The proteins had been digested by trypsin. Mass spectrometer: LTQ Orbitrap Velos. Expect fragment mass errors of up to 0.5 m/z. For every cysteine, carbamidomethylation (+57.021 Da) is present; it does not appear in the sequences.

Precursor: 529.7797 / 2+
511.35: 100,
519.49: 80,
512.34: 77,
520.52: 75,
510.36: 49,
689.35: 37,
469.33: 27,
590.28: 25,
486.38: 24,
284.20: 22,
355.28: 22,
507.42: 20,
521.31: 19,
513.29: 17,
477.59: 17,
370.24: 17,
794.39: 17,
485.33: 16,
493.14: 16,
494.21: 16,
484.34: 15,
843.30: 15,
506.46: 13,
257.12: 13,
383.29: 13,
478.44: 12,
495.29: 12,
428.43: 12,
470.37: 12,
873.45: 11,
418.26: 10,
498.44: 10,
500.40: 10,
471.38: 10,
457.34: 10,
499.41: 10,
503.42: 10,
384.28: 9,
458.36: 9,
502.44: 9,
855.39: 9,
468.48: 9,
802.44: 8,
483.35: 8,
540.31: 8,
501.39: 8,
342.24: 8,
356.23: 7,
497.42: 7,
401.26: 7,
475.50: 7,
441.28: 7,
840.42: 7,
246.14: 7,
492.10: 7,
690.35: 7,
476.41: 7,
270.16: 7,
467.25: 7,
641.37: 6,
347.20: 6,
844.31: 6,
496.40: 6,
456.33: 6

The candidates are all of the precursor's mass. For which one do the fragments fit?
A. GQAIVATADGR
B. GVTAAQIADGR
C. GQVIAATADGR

A, sequence GQAIVATADGR. Compare the matched b and y ions: 14 for A, 5 for B and 9 for C.

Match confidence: 0.99
Matched peaks:
- 257.12: b3+
- 342.24: a4+
- 347.20: y3+
- 370.24: b4+
- 401.26: y4-NH3+
- 418.26: y4+
- 441.28: a5+
- 469.33: b5+
- 470.37: b5+ isotope
- 519.49: y5+
- 540.31: b6+
- 590.28: y6+
- 641.37: b7+
- 689.35: y7+
- 690.35: y7+ isotope
- 802.44: y8+
- 873.45: y9+